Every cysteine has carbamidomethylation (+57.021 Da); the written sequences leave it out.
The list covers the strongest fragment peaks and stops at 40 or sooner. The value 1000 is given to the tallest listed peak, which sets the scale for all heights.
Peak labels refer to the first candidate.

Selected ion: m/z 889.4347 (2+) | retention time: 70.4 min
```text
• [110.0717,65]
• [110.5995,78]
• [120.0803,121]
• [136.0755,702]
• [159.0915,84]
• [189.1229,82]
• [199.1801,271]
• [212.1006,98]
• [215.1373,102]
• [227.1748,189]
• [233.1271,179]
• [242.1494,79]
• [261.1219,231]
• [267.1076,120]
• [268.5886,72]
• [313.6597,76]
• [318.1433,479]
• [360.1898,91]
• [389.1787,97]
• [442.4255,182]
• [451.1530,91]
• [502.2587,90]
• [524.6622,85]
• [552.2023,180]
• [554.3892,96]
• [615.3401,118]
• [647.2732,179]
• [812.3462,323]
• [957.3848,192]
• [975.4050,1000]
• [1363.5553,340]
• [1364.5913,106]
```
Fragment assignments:
| m/z | ion |
|---|---|
| 110.07 | imm. H |
| 136.08 | imm. Y |
| 189.12 | y2 |
| 199.18 | internal IL-CO |
| 215.14 | internal TI |
| 227.17 | internal IL |
| 233.13 | internal YP-CO |
| 242.15 | internal GAI |
| 261.12 | internal YP |
| 267.11 | b2 |
| 318.14 | internal PYG |
| 389.18 | internal PYGA |
| 451.15 | b4-H2O |
| 552.20 | b5-H2O |
| 812.35 | b7 |
| 957.38 | b8-H2O |
| 975.41 | b8 |
Hits:
#1 EHSDTIEYPYGAILIG - 0.90
PTMs: none
Mass error: -1.2 ppm
Explained intensity: 71%
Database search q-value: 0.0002

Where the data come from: Sample conditions: material: cell pellet. The digesting enzyme was trypsin. Mass spectrometer used: Q Exactive.